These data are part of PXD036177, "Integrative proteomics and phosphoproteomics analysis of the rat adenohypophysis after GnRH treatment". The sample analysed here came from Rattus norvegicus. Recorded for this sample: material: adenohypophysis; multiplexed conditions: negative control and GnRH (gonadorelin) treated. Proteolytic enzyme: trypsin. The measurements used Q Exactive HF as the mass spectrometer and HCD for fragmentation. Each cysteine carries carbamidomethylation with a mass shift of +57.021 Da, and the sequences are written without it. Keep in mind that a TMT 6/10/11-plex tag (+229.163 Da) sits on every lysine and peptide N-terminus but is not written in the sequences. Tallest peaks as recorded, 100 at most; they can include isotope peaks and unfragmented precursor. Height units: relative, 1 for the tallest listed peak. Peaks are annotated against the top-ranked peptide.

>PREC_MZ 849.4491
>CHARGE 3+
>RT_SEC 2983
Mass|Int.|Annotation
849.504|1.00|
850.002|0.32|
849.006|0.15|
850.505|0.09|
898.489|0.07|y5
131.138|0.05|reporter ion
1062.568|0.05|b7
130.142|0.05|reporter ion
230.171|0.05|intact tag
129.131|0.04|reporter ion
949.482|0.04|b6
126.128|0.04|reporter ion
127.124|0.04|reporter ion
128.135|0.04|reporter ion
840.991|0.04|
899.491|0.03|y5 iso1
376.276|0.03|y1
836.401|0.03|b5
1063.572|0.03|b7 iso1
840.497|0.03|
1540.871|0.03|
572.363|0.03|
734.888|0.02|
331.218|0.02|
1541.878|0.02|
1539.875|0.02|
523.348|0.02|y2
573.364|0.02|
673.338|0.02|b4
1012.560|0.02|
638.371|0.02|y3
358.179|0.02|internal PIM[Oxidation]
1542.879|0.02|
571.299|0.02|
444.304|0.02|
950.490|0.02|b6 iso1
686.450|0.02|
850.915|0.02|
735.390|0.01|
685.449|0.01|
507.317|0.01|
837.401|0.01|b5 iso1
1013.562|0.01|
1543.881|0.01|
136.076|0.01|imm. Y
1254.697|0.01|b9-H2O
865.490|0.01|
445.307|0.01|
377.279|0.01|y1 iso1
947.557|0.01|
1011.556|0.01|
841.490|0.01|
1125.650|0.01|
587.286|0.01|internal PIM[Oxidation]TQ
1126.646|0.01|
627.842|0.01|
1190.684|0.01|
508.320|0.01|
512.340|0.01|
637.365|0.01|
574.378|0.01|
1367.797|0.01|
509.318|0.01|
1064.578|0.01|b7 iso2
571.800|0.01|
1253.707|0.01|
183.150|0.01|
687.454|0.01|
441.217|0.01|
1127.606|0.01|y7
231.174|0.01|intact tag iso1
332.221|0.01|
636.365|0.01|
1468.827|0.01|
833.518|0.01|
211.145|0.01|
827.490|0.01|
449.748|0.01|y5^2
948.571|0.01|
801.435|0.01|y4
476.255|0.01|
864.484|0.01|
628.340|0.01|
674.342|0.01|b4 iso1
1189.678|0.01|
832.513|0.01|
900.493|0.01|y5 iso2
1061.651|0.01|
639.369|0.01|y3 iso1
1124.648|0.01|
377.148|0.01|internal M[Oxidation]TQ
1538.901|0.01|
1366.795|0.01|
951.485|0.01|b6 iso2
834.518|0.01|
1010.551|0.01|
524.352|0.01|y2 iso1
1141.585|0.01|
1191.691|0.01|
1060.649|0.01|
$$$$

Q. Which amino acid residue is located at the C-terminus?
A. K, lysine.

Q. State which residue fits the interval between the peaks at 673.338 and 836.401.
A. Observed 163.063, residue mass 163.063, matched to tyrosine (Y).

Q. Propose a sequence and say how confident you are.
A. DNVDYILPIM[Oxidation]TQPYDFK, very strong, 99%

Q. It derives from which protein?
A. Jouberin (Ahi1, Q6DTM3), residues 246 to 262; number of other genes with the same peptide: 1.

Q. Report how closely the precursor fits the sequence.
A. Expected m/z 849.4466; deviation +2.9 ppm.

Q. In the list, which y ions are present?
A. y1, y2, y3, y4, y5 and y7.

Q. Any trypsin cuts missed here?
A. No site was missed.